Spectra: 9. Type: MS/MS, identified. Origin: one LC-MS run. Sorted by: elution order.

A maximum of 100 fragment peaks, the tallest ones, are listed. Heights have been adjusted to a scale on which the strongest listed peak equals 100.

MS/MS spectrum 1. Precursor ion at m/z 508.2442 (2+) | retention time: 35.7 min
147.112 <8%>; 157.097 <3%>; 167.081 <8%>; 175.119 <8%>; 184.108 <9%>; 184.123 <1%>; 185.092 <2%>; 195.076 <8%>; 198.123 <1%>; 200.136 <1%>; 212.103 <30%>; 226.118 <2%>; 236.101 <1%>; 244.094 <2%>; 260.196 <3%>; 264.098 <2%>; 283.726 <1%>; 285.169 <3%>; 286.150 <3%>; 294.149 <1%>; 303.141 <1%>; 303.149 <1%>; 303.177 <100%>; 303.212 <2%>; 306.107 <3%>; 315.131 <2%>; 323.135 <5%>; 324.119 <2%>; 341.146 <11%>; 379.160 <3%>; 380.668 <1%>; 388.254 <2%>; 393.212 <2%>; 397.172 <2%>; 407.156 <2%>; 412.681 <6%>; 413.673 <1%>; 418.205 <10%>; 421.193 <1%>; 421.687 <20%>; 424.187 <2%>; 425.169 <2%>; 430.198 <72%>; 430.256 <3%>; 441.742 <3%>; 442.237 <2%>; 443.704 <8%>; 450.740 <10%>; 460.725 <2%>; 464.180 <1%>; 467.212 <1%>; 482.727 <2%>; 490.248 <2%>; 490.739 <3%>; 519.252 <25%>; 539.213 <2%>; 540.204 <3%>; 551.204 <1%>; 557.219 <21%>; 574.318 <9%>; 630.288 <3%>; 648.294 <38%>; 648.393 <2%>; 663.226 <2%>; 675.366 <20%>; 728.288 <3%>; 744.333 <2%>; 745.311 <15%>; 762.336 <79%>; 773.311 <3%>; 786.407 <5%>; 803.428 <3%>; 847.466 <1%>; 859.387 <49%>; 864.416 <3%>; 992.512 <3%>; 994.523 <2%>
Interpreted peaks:
157.097: b2
175.119: y1
184.108: int. PN-CO
212.103: int. PN
244.094: int. NE
285.169: y2-H2O
286.150: y2-NH3
303.177: y2
323.135: int. PNE-H2O
341.146: int. PNE
418.205: y3
421.193: y7-H2O(2+)
421.687: y7-NH3(2+)
430.198: y7(2+)
519.252: y4
557.219: int. PNETD
630.288: y5-H2O
648.294: y5
744.333: y6-H2O
745.311: y6-NH3
762.336: y6
859.387: y7
Peptide: GVPNETDQR (0.99)
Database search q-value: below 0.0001

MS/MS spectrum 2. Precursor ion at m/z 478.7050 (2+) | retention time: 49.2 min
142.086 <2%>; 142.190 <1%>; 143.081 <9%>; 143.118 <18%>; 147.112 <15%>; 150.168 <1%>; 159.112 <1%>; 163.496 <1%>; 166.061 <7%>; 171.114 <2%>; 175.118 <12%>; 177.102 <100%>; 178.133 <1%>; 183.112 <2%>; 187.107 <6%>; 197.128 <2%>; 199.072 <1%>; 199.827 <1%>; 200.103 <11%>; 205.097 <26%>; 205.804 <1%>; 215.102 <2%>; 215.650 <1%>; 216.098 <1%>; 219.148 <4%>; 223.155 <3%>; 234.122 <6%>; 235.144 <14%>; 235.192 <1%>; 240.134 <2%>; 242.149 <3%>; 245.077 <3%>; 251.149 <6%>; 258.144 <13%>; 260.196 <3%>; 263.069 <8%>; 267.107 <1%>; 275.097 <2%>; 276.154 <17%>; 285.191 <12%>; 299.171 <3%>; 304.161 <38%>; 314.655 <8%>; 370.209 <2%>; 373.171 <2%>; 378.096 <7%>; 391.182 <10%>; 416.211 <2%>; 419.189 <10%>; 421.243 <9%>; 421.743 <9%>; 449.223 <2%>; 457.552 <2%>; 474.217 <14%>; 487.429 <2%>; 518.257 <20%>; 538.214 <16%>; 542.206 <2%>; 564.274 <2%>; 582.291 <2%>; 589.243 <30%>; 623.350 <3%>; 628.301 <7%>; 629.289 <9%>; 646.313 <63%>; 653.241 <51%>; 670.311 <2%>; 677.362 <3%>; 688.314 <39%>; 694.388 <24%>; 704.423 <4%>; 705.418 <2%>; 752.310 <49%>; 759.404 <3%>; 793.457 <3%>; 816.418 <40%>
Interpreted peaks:
147.112: y1
177.102: a2
187.107: int. VD-CO
205.097: b2
215.102: int. VD
245.077: int. DE
258.144: y2-H2O
263.069: int. DM[Oxidation]
276.154: y2
304.161: b3
373.171: y3-H2O
378.096: int. DM[Oxidation]D
391.182: y3
419.189: b4
474.217: y4-CH4SO
538.214: y4
589.243: y5-CH4SO
653.241: y5
688.314: y6-CH4SO
752.310: y6
Peptide: GFVDM[Oxidation]DEK (0.99)
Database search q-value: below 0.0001

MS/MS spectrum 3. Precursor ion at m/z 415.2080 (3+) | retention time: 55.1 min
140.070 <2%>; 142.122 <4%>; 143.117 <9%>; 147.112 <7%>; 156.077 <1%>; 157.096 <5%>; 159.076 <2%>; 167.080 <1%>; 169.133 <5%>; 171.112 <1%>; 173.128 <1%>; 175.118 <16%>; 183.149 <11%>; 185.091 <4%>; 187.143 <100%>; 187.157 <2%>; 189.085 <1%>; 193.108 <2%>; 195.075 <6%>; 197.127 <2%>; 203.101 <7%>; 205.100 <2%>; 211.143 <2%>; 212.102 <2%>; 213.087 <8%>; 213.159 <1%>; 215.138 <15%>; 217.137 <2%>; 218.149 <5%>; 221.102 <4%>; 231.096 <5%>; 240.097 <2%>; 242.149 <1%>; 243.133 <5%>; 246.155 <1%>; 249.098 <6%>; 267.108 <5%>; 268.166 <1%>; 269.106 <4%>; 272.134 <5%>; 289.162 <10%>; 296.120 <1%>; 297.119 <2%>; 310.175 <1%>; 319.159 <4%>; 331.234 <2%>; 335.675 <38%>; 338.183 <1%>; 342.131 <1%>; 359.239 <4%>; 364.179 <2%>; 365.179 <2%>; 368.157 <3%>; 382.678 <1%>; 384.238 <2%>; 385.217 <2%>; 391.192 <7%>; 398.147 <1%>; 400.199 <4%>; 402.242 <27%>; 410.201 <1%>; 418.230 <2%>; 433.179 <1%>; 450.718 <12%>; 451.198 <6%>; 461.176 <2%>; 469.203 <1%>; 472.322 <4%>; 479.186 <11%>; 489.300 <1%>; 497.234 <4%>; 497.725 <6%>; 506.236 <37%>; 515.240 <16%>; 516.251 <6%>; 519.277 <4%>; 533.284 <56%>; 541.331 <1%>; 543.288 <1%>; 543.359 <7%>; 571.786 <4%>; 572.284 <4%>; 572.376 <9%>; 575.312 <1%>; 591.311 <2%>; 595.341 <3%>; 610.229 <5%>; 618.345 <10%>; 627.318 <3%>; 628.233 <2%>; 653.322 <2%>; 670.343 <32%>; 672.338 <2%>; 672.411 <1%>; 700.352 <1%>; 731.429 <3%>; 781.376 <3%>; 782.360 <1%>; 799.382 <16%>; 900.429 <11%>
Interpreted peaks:
175.118: y1
187.143: a2
197.127: b2-H2O
203.101: int. ET-CO
213.087: int. ET-H2O
215.138: b2
231.096: int. ET
243.133: int. LE
249.098: int. EH-H2O
267.108: int. EH
269.106: int. HM
272.134: y2-NH3
289.162: y2
335.675: y5(2+)
368.157: int. TEH
385.217: y3-NH3
391.192: y6-H2O(2+)
398.147: int. EHM
400.199: y6(2+)
402.242: y3
450.718: y7(2+)
506.236: y8-H2O(2+)
515.240: y8(2+)
516.251: y4-NH3
533.284: y4
571.786: y9(2+)
572.284: y9(2+) M+1
653.322: y5-NH3
670.343: y5
781.376: y6-H2O
782.360: y6-NH3
799.382: y6
900.429: y7
Peptide: TLETEHMLNR (0.99)
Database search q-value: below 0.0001

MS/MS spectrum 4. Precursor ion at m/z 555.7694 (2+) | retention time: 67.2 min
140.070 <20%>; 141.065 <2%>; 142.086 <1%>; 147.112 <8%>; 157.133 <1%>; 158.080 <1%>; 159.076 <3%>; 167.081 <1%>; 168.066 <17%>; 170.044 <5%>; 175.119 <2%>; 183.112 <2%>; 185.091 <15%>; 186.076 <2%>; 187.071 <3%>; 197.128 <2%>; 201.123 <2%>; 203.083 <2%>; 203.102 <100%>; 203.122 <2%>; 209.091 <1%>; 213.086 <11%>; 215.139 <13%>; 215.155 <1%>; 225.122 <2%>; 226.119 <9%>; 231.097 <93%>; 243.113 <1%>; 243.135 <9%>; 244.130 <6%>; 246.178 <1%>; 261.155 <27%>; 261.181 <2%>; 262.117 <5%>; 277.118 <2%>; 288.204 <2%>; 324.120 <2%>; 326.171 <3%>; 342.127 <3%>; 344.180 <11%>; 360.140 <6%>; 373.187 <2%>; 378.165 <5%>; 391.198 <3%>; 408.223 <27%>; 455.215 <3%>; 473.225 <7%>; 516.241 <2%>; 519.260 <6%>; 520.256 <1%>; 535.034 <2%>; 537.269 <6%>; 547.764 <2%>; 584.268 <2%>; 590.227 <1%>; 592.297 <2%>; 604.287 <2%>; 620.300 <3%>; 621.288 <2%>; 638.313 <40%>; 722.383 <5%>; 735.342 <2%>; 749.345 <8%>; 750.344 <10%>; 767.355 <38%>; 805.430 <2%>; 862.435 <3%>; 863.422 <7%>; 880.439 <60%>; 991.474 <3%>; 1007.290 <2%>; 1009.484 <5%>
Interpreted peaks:
147.112: y1
203.102: a2
213.086: b2-H2O
215.139: int. EL-CO
225.122: int. EL-H2O
231.097: b2
243.135: int. EL
244.130: y2-NH3
261.155: y2
262.117: int. FN
277.118: int. EF
326.171: b3-H2O
342.127: int. ETE-H2O
344.180: b3
360.140: int. ETE
378.165: int. TEF
391.198: y3-NH3
408.223: y3
455.215: b4-H2O
473.225: b4
519.260: y4-H2O
537.269: y4
620.300: y5-H2O
621.288: y5-NH3
638.313: y5
749.345: y6-H2O
767.355: y6
862.435: y7-H2O
880.439: y7
991.474: y8-H2O
1009.484: y8
Peptide: TELETEFNK (0.99)
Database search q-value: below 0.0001

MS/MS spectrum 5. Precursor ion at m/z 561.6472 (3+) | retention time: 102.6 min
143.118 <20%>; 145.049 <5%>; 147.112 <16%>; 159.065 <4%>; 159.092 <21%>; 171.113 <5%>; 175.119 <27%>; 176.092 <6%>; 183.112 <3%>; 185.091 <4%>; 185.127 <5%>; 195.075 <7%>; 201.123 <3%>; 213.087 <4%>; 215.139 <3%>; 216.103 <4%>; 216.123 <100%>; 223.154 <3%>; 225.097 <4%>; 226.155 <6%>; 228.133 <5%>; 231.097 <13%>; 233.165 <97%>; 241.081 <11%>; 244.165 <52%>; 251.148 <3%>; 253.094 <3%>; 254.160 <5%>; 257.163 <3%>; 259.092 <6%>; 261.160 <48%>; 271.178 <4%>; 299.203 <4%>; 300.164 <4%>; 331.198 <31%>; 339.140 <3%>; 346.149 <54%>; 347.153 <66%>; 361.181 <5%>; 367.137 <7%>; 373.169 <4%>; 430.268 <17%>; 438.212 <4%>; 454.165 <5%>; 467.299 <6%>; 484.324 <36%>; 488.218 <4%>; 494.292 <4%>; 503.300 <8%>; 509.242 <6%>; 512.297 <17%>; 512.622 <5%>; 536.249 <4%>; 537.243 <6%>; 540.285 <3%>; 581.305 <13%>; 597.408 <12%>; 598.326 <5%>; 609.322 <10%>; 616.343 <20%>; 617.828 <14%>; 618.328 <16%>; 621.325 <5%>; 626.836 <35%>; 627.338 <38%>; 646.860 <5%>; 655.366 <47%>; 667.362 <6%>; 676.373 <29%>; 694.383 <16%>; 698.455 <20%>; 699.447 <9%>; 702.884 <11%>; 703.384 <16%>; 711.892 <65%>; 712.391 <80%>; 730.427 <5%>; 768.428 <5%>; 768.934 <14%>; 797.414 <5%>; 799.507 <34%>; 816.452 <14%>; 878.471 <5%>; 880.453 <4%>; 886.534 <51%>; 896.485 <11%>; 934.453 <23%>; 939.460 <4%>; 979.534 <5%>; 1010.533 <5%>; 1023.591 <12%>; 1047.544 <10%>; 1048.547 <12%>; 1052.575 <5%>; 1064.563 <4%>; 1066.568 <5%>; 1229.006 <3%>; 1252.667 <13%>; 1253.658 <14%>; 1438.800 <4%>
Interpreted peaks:
175.119: y1
228.133: int. AVG
233.165: a2
261.160: b2
271.178: y2-NH3
299.203: y5(2+)
367.137: int. GGDH
467.299: y4-NH3
484.324: y4
503.300: y9-H2O(2+)
512.297: y9(2+)
512.622: y15(3+)
597.408: y5
598.326: y11(2+)
617.828: y12-H2O(2+)
618.328: y12-NH3(2+)
626.836: y12(2+)
627.338: y12(2+) M+1
667.362: y13-H2O(2+)
676.373: y13(2+)
698.455: y6
702.884: y14-H2O(2+)
703.384: y14-NH3(2+)
711.892: y14(2+)
712.391: y14(2+) M+1
768.428: y15(2+)
799.507: y7
886.534: y8
1023.591: y9
1252.667: y12
Peptide: FLAVGGDHSTTLPVLR (0.99)
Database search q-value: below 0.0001

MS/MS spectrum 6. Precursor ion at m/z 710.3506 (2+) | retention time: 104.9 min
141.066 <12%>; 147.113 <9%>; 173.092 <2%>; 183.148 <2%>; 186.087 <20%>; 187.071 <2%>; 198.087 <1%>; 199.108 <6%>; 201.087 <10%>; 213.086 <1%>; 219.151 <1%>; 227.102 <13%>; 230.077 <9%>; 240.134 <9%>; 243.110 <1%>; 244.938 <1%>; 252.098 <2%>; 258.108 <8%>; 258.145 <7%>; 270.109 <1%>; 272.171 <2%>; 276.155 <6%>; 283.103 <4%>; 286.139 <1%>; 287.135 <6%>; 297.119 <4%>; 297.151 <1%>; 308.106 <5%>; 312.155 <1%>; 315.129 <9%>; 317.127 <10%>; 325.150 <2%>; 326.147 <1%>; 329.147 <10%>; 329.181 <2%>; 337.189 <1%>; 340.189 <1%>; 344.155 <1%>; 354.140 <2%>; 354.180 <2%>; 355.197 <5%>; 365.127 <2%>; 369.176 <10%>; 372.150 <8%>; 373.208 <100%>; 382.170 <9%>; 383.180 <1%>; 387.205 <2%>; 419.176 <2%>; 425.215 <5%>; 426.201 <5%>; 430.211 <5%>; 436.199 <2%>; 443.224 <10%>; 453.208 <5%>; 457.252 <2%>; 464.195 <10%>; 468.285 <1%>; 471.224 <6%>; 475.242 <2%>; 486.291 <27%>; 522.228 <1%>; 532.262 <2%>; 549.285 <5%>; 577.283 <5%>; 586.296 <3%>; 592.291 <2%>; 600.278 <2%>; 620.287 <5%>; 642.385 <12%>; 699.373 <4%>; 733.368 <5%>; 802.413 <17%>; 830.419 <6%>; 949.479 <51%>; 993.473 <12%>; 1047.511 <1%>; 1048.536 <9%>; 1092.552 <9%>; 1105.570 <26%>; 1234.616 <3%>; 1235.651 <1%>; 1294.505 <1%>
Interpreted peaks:
147.113: y1
173.092: int. AE-CO
186.087: b3
187.071: int. EG
199.108: int. PE-CO
201.087: int. AE
227.102: int. PE
258.108: int. GAE
258.145: y2-H2O
276.155: y2
286.139: int. EGV
287.135: a4
297.119: b4-H2O
308.106: int. FC[Carbamidomethyl]
315.129: b4
317.127: int. C[Carbamidomethyl]GV
340.189: int. LPE
344.155: a5
354.140: b5-H2O
355.197: y3-H2O
365.127: int. FC[Carbamidomethyl]G
372.150: b5
373.208: y3
430.211: int. C[Carbamidomethyl]GVL
443.224: a6
453.208: b6-H2O
464.195: int. GVFC[Carbamidomethyl]
468.285: y4-H2O
471.224: b6
475.242: y8(2+)
486.291: y4
600.278: b7-H2O
642.385: y6
802.413: y7
949.479: y8
1048.536: y9
1105.570: y10
1234.616: y11
Peptide: GGAEGVFC[Carbamidomethyl]GVLPEK (0.99)
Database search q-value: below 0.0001

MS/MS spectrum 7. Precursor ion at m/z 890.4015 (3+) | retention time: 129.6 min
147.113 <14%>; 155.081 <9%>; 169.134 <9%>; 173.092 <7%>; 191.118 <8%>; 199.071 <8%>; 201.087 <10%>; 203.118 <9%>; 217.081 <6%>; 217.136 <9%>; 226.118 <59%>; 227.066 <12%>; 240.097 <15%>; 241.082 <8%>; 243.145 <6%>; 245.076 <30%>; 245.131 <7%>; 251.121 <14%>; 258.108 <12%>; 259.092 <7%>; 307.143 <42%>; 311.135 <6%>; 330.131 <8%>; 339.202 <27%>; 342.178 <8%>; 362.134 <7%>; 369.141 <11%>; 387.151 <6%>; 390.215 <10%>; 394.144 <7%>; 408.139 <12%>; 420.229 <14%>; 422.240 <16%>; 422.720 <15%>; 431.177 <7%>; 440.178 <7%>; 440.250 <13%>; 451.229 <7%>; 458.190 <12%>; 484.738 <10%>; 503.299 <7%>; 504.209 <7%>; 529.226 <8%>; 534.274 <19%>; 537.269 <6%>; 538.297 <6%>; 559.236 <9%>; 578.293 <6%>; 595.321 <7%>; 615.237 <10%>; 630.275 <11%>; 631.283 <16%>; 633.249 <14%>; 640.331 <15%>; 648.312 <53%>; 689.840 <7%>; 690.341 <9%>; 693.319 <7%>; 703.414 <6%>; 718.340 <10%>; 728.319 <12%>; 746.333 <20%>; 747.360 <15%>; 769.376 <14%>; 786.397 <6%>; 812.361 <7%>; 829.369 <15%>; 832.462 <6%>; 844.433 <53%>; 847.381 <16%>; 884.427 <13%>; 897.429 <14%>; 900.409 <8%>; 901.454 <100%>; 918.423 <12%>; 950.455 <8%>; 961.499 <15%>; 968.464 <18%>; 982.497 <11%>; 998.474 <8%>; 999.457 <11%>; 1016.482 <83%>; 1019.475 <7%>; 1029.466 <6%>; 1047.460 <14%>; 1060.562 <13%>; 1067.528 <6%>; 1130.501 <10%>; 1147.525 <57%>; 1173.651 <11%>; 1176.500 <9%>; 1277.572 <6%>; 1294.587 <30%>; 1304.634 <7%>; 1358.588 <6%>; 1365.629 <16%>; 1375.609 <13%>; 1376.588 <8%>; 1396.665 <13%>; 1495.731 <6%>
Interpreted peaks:
147.113: y1
155.081: int. GP
173.092: int. TA
201.087: int. AE
217.081: a2
226.118: int. PQ
227.066: b2-H2O
240.097: int. EQ-H2O
241.082: int. EE-H2O
245.076: b2
258.108: int. EQ
259.092: int. EE
307.143: y2
330.131: int. AEE
339.202: int. PQL
342.178: int. NNL
369.141: int. EEQ-H2O
387.151: int. EEQ
394.144: int. FMD
408.139: b3
420.229: y3
422.720: y7(2+)
431.177: int. TAEE
440.250: int. PQLT
451.229: y8(2+)
458.190: int. AEEQ
504.209: int. DYPQ
534.274: y4
538.297: int. PVNNL
615.237: b5-H2O
631.283: y5-NH3
633.249: b5
640.331: int. PQLTAE
648.312: y5
718.340: a6
728.319: b6-H2O
746.333: b6
829.369: b7-H2O
844.433: y7
847.381: b7
884.427: y8-NH3
900.409: b8-H2O
901.454: y8
918.423: b8
998.474: y9-H2O
999.457: y9-NH3
1016.482: y9
1047.460: b9
1130.501: y10-NH3
1147.525: y10
1176.500: b10
1277.572: y11-NH3
1294.587: y11
1365.629: y12
1375.609: b12
Peptide: EDYPQLTAEEQAFMDGPVNNLC[Carbamidomethyl]K (0.99)
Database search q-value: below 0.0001

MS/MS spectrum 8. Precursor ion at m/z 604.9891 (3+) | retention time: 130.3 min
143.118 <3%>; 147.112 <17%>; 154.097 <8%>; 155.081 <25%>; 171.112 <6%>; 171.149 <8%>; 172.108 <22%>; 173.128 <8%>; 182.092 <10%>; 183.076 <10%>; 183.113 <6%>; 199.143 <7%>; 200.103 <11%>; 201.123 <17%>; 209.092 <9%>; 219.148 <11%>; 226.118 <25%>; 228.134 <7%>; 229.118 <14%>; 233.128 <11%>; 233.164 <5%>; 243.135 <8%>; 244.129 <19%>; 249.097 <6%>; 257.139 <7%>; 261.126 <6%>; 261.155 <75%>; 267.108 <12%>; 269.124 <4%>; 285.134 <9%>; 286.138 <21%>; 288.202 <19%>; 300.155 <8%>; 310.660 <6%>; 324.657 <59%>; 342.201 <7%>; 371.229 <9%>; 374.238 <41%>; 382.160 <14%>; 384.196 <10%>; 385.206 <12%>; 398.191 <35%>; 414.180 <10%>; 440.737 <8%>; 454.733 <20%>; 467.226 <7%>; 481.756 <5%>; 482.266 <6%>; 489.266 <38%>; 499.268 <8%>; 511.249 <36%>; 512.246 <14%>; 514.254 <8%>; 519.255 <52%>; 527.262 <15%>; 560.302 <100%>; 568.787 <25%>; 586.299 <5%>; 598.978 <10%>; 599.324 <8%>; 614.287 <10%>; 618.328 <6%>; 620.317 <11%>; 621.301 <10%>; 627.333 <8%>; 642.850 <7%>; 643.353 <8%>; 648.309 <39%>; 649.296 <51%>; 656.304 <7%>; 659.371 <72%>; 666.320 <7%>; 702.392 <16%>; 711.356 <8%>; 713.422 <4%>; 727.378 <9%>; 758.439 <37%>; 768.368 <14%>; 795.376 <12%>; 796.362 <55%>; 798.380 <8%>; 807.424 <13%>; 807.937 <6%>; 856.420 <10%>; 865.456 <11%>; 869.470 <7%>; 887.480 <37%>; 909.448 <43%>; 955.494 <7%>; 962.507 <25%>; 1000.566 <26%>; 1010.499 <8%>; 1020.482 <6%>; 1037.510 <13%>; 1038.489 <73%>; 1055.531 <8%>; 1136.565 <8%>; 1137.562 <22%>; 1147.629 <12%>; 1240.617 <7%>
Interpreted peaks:
143.118: int. VA-CO
147.112: y1
171.112: int. VA
171.149: int. VV-CO
172.108: a2
173.128: int. SL-CO
182.092: b2-H2O
183.076: b2-NH3
183.113: int. SL-H2O
199.143: int. VV
200.103: b2
201.123: int. SL
228.134: int. IN
229.118: int. EV
243.135: int. LE
244.129: y2-NH3
249.097: int. EH-H2O
257.139: int. HF-CO
261.155: y2
267.108: int. EH
269.124: b3-H2O
285.134: int. HF
286.138: int. VAD
300.155: int. ADI
324.657: b6-H2O(2+)
342.201: int. LEV
374.238: y3
385.206: int. VVAD
398.191: b7-H2O(2+)
414.180: int. EHF
454.733: b8-H2O(2+)
467.226: int. SLEH
489.266: y4
511.249: b5-H2O
519.255: b9-H2O(2+)
527.262: int. LEHF
560.302: y5
568.787: b10-H2O(2+)
598.978: precursor-H2O(3+)
618.328: b11-H2O(2+)
627.333: b11(2+)
642.850: y11(2+)
643.353: y11(2+) M+1
648.309: b6-H2O
649.296: b6-NH3
659.371: y6
666.320: b6
711.356: b13-H2O(2+)
758.439: y7
795.376: b7-H2O
796.362: b7-NH3
807.424: y14(2+)
869.470: y8-H2O
887.480: y8
909.448: b8-NH3
1000.566: y9
1037.510: b9-H2O
1038.489: b9-NH3
1136.565: b10-H2O
1137.562: b10-NH3
1147.629: y10
Peptide: QASLEHFLEVVADINK (0.99)
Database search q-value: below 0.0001

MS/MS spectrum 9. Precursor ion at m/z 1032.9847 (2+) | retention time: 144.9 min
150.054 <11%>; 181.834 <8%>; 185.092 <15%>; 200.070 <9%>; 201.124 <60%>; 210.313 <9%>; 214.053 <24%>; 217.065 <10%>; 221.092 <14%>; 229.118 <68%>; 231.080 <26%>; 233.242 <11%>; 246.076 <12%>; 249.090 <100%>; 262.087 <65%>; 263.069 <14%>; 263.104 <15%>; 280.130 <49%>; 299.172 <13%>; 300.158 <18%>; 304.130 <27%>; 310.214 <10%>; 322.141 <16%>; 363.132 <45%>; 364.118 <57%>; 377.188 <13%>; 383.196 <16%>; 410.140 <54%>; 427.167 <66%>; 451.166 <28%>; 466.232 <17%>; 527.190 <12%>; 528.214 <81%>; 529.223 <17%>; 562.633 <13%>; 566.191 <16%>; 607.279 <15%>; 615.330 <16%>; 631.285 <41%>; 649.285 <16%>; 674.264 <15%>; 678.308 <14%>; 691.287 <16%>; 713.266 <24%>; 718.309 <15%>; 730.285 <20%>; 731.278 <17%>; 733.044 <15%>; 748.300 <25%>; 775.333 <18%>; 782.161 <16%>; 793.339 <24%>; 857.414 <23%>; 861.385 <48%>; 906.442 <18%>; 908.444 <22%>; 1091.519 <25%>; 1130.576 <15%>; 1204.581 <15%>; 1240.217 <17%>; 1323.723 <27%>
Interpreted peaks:
201.124: a2
221.092: int. GY
229.118: b2
231.080: int. TM[Oxidation]-H2O
249.090: int. TM[Oxidation]
262.087: int. M[Oxidation]N
263.104: y2-NH3
280.130: y2
299.172: int. GIQ
300.158: b3
304.130: int. GYT-H2O
322.141: int. GYT
363.132: int. TM[Oxidation]N
383.196: b4-H2O
410.140: y3-NH3
427.167: y3
528.214: y4
631.285: b6-H2O
649.285: b6
691.287: y5
718.309: b7-H2O
730.285: y6-H2O
731.278: y6-NH3
748.300: y6
775.333: b8-H2O
793.339: b8
861.385: y7
906.442: b9
1091.519: b11
1204.581: b12
Peptide: DLATTM[Oxidation]SGIQGLIGYTM[Oxidation]NF (0.99)
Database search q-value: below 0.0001

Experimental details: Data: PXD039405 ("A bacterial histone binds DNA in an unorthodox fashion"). Peptides were produced with trypsin as the protease. Fragmented by HCD.